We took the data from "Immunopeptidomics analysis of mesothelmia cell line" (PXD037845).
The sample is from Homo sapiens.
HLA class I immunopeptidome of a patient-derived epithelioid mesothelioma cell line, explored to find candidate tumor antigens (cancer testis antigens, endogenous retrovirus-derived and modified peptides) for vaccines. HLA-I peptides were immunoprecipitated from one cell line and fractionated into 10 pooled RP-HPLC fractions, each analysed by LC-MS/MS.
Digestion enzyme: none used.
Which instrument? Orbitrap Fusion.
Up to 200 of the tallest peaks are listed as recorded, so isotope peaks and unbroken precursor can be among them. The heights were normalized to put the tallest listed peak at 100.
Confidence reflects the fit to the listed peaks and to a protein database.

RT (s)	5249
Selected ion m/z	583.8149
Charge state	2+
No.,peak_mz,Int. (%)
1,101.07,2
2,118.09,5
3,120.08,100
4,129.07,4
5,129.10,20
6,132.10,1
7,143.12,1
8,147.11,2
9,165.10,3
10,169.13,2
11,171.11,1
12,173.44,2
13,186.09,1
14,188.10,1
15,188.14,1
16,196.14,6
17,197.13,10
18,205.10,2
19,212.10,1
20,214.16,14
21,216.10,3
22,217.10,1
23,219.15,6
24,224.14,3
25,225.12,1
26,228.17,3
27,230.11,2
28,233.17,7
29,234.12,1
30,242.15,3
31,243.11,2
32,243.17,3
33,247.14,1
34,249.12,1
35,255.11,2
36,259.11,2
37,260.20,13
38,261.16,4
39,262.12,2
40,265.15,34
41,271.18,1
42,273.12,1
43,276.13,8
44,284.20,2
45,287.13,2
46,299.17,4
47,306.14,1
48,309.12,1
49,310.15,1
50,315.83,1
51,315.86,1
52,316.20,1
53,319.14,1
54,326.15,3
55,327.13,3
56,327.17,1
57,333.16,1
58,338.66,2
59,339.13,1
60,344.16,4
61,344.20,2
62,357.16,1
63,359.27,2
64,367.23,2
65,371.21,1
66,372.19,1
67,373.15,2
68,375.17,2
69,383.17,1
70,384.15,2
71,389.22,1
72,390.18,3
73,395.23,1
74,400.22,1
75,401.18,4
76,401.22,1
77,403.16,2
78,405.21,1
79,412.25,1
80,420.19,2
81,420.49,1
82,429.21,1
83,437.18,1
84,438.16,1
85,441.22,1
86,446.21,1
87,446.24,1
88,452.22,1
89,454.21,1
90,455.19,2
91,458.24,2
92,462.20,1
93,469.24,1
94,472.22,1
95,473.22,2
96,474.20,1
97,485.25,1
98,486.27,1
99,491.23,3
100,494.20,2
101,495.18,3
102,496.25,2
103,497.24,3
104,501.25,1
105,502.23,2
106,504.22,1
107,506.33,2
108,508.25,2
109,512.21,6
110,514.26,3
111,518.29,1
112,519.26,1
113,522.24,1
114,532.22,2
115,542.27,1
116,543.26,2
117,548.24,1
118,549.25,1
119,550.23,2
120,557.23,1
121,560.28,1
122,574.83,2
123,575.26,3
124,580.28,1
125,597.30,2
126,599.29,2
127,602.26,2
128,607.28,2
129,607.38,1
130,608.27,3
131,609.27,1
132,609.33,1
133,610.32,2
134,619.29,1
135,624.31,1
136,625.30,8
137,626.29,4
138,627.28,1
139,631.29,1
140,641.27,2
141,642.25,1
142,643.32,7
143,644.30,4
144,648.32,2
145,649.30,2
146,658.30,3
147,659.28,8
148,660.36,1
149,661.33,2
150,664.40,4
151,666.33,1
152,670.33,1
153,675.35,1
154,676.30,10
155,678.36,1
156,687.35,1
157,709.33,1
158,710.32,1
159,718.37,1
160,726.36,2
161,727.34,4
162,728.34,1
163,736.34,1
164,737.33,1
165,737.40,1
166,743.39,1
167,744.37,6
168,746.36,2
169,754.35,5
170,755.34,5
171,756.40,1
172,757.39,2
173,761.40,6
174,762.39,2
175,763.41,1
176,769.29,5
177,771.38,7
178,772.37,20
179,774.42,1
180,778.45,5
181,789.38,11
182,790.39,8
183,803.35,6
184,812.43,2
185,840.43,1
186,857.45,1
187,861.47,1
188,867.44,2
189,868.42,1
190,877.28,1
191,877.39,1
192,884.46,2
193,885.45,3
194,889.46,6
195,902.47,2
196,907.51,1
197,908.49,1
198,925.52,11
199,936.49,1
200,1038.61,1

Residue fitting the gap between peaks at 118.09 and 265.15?
The gap equals 147.06 and corresponds to phenylalanine (F), which has a residue mass of 147.07.

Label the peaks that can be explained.
118.09 = y(1)+ +V, 265.15 = y(2)+ +F, 276.13 = b(2)+ +FQ, 390.18 = b(3)+ +N, 491.23 = b(4)+ +T, 619.29 = b(5)+ +Q, 676.30 = b(6)+ +G, 789.38 = b(7)+ +L, 902.47 = b(8)+ +I, 247.14 = y(2)-H2O+, 259.11 = b(2)-NH3+, 373.15 = b(3)-NH3+, 473.22 = b(4)-H2O+, 474.20 = b(4)-NH3+, 602.26 = b(5)-NH3+, 658.30 = b(6)-H2O+, 659.28 = b(6)-NH3+, 771.38 = b(7)-H2O+, 772.37 = b(7)-NH3+, 884.46 = b(8)-H2O+, 885.45 = b(8)-NH3+, 761.40 = a(7)+, 143.12 = int(GL-CO), 171.11 = int(GL), 186.09 = int(QG), 188.10 = int(NT-CO), 212.10 = int(TQ-H2O), 216.10 = int(NT), 230.11 = int(TQ), 233.17 = int(IF-CO), 243.11 = int(QN), 261.16 = int(IF), 284.20 = int(GLI), 287.13 = int(TQG), 299.17 = int(QGL), 326.15 = int(QNT-H2O), 344.16 = int(QNT), 400.22 = int(TQGL), 401.18 = int(NTQG), 412.25 = int(QGLI), 472.22 = int(QNTQ), 101.07 = imm. Q, 120.08 = imm. F, 401.22 = int(TQGL) isotope, 790.39 = b(7)+ isotope

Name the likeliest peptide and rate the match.
FQNTQGLIFV, 95%
Probably co-isolated: QIFNGTFVKL (2+, m/z 583.83): 132.10 = y(1)+, 242.15 = b(2)+, 260.20 = y(2)+, 359.27 = y(3)+, 389.22 = b(3)+, 506.33 = y(4)+, 560.28 = b(5)+, 607.38 = y(5)+, 661.33 = b(6)+, 664.40 = y(6)+, 778.45 = y(7)+, 925.52 = y(8)+